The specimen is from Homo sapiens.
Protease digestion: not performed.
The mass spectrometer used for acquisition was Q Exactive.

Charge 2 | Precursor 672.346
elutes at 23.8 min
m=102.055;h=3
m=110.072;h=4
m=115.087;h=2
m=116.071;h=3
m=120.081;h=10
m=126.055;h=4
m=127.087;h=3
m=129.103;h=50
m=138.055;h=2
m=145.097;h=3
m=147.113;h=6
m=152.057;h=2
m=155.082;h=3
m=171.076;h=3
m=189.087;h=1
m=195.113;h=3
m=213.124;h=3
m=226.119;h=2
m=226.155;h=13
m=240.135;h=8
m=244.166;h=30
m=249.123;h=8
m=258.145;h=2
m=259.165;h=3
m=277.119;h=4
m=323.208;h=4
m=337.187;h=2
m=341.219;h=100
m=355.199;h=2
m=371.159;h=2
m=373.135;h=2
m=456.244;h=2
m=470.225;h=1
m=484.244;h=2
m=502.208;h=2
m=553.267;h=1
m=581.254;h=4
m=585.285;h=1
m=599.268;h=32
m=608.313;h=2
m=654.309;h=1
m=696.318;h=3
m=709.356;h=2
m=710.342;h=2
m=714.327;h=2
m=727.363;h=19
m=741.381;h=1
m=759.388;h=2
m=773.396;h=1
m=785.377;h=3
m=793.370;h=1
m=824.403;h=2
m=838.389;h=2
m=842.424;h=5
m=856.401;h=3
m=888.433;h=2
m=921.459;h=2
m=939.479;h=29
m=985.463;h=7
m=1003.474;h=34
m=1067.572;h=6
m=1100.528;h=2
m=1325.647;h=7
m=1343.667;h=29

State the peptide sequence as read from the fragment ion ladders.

The precursor m/z of 672.346 at charge 2+ translates to a neutral mass of 1342.677 Da.

y ladder, starting at 19.018 for water plus a proton, read from the C-terminus:
y1 147.113: +128.095 = K
y2 244.166: +97.053 = P
y3 341.219: +97.053 = P
y4 456.244: +115.025 = D
y5 585.285: +129.041 = E
y6 714.327: +129.042 = E
y7 842.424: +128.097 = K
y8 939.479: +97.055 = P
y9 1067.572: +128.093 = K
MH+ - last y ion: 276.11 = a gap, perhaps E + F

From a start of one proton (1.007), the b ions read from the N-terminal end:
b2 277.119: +276.112 = a gap, perhaps E + F
b 1003.474: +726.355 = residues not identified by this step
b 1100.528: +97.054 = P
Subtracting water and the last b ion from MH+: 225.15 = a gap, perhaps K + P

These singly charged ions give only part of the sequence: <gap 276.112>KPKEEDPPK.

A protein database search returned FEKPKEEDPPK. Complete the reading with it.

Gap 276.112 -> FE (276.111)
Its calculated mass is 1342.677 Da, and the precursor gives 1342.677.

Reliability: 0.99
Fragment ions: 102.055 immonium E; 120.081 immonium F; 129.103 y1-H2O; 147.113 y1; 195.113 internal-PP; 226.155 y2-H2O; 240.135 internal-EK-H2O; 244.166 y2; 249.123 a2; 258.145 internal-EK; 277.119 b2; 323.208 y3-H2O; 337.187 internal-EKP-H2O; 341.219 y3; 355.199 internal-EKP; 456.244 y4; 484.244 internal-PKEE; 585.285 y5; 599.268 internal-PKEED; 696.318 y6-H2O; 714.327 y6; 842.424 y7; 921.459 y8-H2O; 939.479 y8; 985.463 b8-H2O; 1003.474 b8; 1067.572 y9; 1100.528 b9